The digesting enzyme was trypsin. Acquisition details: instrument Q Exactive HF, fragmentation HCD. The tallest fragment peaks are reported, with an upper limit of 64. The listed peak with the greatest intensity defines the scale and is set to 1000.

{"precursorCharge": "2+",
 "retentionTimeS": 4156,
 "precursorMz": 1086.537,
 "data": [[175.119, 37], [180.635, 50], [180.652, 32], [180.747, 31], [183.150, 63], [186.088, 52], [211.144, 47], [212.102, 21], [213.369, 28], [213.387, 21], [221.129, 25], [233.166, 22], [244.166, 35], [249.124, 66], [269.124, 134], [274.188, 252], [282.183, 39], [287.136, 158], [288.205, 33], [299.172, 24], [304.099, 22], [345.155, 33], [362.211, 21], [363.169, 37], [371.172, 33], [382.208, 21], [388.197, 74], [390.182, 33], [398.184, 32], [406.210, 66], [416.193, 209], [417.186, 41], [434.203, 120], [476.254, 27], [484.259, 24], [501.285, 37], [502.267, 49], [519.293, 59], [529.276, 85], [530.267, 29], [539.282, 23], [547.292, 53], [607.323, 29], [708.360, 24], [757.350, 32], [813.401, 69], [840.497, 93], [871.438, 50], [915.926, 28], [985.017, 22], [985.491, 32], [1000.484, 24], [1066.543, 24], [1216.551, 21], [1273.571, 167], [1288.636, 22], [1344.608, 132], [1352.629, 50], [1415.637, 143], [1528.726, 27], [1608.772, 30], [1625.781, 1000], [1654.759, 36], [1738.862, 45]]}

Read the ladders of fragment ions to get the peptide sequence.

Neutral precursor mass: 2171.059 Da, from m/z 1086.537 at charge 2+.

Start at 19.018 (water plus a proton) and follow the y series from the C-terminus:
y1 175.119: +156.101 = R
y2 274.188: +99.069 = V
y ion 607.323: +333.135 = a gap that may be F + W (this step gives no order)
y ion 708.360: +101.037 = T
y ion 871.438: +163.078 = Y
y ion 1000.484: +129.046 = E
y ion 1216.551: +216.067 = a gap that may be D + T, or E + S (this step gives no order)
y ion 1273.571: +57.020 = G
y ion 1344.608: +71.037 = A
y ion 1415.637: +71.029 = A
y ion 1528.726: +113.089 = L/I
y ion 1625.781: +97.055 = P
y ion 1738.862: +113.081 = L/I
The last y ion falls 433.20 short of MH+, which corresponds to an unassigned stretch

b series (read from the N-terminus; start 1.007, a proton):
b2 186.088: +185.081 = a gap that may be A + N, or G + Q (this step gives no order)
b3 287.136: +101.048 = T
b4 434.203: +147.067 = F
b5 547.292: +113.089 = L/I

These singly charged ions give only part of the sequence: [185.081]TFLPLAAG[216.067]EYT[333.135]VR. L = Leu or Ile.

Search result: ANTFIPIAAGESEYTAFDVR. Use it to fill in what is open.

AN weighs 185.080, for the gap of 185.081.
ES weighs 216.075, for the gap of 216.067.
AFD weighs 333.132, for the gap of 333.135.
The whole peptide comes to 2171.053 Da, against 2171.059 measured.

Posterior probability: 99%
Fragment assignments: [(175.119, "y1"), (183.150, "int IP-CO"), (186.088, "b2"), (211.144, "int IP"), (221.129, "int TF-CO"), (249.124, "int TF"), (269.124, "b3-H2O"), (274.188, "y2"), (282.183, "int PIA"), (287.136, "b3"), (345.155, "int NTF-H2O"), (362.211, "int TFI"), (363.169, "int NTF"), (406.210, "a4"), (416.193, "b4-H2O"), (434.203, "b4"), (476.254, "int NTFI"), (519.293, "a5"), (529.276, "b5-H2O"), (530.267, "b5-NH3"), (539.282, "int PIAAGE"), (547.292, "b5"), (607.323, "y5"), (708.360, "y6"), (813.401, "y15++"), (871.438, "y7"), (985.491, "y18-NH3++"), (1000.484, "y8"), (1216.551, "y10"), (1273.571, "y11"), (1344.608, "y12"), (1415.637, "y13"), (1528.726, "y14"), (1608.772, "y15-NH3"), (1625.781, "y15"), (1738.862, "y16")]